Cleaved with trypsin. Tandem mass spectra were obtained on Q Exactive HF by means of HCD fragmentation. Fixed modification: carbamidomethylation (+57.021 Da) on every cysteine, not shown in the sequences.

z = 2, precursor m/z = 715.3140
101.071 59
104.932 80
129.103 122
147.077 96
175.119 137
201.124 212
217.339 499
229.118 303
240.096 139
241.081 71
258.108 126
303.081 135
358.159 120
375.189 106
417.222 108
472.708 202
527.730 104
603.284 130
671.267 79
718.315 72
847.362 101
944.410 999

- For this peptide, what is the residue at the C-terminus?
  The residue is arginine (R).

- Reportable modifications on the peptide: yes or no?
  None.

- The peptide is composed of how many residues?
  12 residues.

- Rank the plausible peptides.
  VEEQPEDADNQR (very high, 99%)

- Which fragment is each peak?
  944.410 is y8, 229.118 is b2, 201.124 is a2, 472.708 is y8 2+, 175.119 is y1, 603.284 is y5, 258.108 is int. EQ, 358.159 is b3, 417.222 is y3, 527.730 is y9-H2O 2+, 847.362 is y7, 718.315 is y6, 101.071 is imm. Q

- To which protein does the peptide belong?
  Voltage-dependent N-type calcium channel subunit alpha-1B (CACNA1B, Q00975), residues 1051 to 1062.

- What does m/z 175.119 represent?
  m/z 175.119 is y1: the last residue (R), charge 1+.